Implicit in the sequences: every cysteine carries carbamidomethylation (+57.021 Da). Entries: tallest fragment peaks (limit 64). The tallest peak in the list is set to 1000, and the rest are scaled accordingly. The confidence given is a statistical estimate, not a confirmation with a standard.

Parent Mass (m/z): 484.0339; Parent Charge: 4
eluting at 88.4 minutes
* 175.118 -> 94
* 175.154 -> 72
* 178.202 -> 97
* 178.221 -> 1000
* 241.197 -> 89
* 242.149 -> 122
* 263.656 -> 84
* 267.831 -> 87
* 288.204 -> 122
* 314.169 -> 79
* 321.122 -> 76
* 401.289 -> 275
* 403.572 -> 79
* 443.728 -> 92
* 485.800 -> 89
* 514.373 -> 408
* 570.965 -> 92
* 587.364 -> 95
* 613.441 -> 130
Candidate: LQTYK(+114.04)TAVETAVLLLR
Reliability: strong, 90%
Elemental formula: C87H149N23O26; Explained intensity: 36%; Bond coverage: 6 of 15; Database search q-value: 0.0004; Taxon: Homo sapiens; Order not fixed by the main ion series: L1-Q2, T3-A11
What each peak is: y1 +R = 175.12, y2 +L = 288.20, y3 +L = 401.29, y4 +L = 514.37, y5 +V = 613.44, b2 +LQ = 242.15

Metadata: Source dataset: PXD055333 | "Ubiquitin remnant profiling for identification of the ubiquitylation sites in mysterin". The material is from Homo sapiens. HEK293T lysates trypsin-digested; K-ε-GG ubiquitin remnant peptides enriched (PTMScan kit); EASY-nLC 1200 C18 120-min gradient; Orbitrap Fusion Lumos DDA, HCD 30%. Sample conditions: strain: HEK293T; material: cells; genotype: mysterin RING finger mutant (H4014N) overexpression; extract: K-ε-GG ubiquitin remnant peptide enrichment. The proteins had been digested by trypsin. Data were collected with HCD fragmentation on Orbitrap Fusion Lumos.